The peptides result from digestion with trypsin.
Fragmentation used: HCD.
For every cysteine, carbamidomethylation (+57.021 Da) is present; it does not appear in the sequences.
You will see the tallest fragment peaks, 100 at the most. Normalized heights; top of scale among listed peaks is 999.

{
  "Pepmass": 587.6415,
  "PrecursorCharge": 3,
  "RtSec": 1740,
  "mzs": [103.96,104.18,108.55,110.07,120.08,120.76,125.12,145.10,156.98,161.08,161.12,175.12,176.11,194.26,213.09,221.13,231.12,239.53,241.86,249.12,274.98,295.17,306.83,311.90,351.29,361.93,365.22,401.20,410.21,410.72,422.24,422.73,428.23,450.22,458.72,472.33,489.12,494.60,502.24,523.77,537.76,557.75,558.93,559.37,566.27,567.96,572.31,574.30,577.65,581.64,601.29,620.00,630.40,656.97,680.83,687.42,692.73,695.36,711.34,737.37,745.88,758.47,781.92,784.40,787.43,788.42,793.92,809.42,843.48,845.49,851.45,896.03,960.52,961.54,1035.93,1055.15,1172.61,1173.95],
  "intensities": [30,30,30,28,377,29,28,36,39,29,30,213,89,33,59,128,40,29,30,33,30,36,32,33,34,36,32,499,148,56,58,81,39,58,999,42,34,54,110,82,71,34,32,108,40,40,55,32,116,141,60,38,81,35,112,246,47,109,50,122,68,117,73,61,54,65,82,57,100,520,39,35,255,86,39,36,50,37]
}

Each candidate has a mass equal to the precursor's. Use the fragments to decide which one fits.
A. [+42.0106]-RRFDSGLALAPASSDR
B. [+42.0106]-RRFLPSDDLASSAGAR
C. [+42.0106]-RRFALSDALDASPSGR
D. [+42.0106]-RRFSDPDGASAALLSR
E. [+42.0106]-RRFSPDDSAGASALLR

E fits best. For the b and y ions, the match counts are 1 for A, 1 for B, 2 for C, 10 for D and 14 for E.

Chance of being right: 0.99
Fragment matches: 120.08 -> imm F, 175.12 -> y(1), 213.09 -> PD internal, 295.17 -> b(4)++, 401.20 -> b(6)++, 450.22 -> b(7)-NH3++, 458.72 -> b(7)++, 472.33 -> y(4), 502.24 -> b(8)++, 537.76 -> b(9)++, 557.75 -> b(10)-NH3++, 559.37 -> y(5), 566.27 -> b(10)++, 572.31 -> b(4)-NH3, 581.64 -> parent-H2O+++, 630.40 -> y(6), 680.83 -> b(13)++, 687.42 -> y(7), 737.37 -> b(14)++, 845.49 -> y(9), 960.52 -> y(10), 1172.61 -> y(12)